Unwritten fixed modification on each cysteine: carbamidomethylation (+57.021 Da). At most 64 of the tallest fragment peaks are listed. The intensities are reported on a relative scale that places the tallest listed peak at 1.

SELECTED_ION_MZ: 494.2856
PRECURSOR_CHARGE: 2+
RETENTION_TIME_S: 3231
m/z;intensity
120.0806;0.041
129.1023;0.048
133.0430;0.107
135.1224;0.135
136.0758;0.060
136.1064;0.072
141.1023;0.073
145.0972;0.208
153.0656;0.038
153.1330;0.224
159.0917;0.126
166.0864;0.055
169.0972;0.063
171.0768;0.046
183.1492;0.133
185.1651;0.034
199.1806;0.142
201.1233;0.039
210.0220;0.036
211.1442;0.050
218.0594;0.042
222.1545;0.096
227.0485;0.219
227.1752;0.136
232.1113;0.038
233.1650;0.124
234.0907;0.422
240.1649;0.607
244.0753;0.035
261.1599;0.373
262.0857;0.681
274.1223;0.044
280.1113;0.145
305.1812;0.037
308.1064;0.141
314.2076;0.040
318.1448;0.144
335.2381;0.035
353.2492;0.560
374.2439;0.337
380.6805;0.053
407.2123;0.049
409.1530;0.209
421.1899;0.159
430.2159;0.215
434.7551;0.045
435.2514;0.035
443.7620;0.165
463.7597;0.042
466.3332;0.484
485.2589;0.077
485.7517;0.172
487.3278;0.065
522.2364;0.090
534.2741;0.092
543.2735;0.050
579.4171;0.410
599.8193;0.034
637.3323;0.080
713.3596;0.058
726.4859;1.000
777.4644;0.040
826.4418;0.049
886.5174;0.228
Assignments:
mz,ion
153.1330,y1+
240.1649,y2+
353.2492,y3+
466.3332,y4+
579.4171,y5+
726.4859,y6+
886.5174,y7+
443.7620,y7++
262.0857,b2+
409.1530,b3+
522.2364,b4+
135.1224,y1-H2O+
136.1064,y1-NH3+
222.1545,y2-H2O+
335.2381,y3-H2O+
434.7551,y7-H2O++
435.2514,y7-NH3++
244.0753,b2-H2O+
234.0907,a2+
199.1806,internal-II-CO
201.1233,internal-LS
227.1752,internal-II
233.1650,internal-FI-CO
261.1599,internal-FI
280.1113,internal-CF-CO
308.1064,internal-CF
314.2076,internal-ILS
374.2439,internal-FII
421.1899,internal-CFI
487.3278,internal-FIIL
534.2741,internal-CFII
120.0806,F immonium
133.0430,C(cam) immonium
Match: TCFIILSK[Label:13C(6)] - secure, 99%
Modifications: a heavy SILAC label on K8
Molecular formula: C39[13C]6H76N10O12S
Explained intensity: 76%
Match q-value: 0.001
Source protein: Exportin-T (XPOT, O43592)
Order taken from the database: none

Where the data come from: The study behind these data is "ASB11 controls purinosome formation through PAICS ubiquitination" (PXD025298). The sample originates from Homo sapiens. Experimental condition: material: kidney cells; treatment: proteasome inhibitor MG132; dose: 1 mM; time: 16 hours; medium: SILAC DMEM with 10% dialyzed fetal bovine serum; extract: K-ε-GG ubiquitin remnant peptide enrichment; method: SILAC (heavy Arg10/Lys6 vs light), Orbitrap Elite; silac mix: ASB11 overexpression (heavy) vs empty vector (light). For digestion, trypsin was used. Spectra were acquired by HCD fragmentation.